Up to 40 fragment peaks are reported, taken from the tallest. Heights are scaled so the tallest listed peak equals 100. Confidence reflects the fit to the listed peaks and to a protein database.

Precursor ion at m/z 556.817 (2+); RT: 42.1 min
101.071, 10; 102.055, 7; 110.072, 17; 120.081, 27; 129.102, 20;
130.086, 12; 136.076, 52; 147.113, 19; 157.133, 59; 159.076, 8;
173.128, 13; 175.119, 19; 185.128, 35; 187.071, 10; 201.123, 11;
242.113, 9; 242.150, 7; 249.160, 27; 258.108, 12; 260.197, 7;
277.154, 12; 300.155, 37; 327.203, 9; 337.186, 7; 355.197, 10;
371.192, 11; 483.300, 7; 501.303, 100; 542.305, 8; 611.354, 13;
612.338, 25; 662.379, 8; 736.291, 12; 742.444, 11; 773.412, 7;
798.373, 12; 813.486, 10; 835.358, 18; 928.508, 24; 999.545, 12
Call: LAN[+0.9840]ALQPGSIK
Reliability: almost certain
Close rivals: n/a
Modified residues: deamidation on N3; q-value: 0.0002; Species: Drosophila melanogaster; Measured neutral mass: 1111.619 Da; Residues whose order the peaks leave open: L5-Q6, P7-S9
Identified fragments:
imm(Q): 101.07
y1-H2O: 129.10
y1-NH3: 130.09
y1: 147.11
a2: 157.13
AN[+0.9840]-CO internal: 159.08
SI-CO internal: 173.13
b2: 185.13
AN[+0.9840] internal: 187.07
SI internal: 201.12
PGS internal: 242.11
y5-H2O(2+): 242.15
AN[+0.9840]A internal: 258.11
y2: 260.20
b3: 300.16
PGSI internal: 355.20
b4: 371.19
y5: 501.30
y6-H2O: 611.35
b6: 612.34
y7: 742.44
y8: 813.49
y9: 928.51
y10: 999.55

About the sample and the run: Sample species: Drosophila melanogaster. The peptides come from proteins digested with trypsin. How were the spectra acquired? On Q Exactive, using HCD.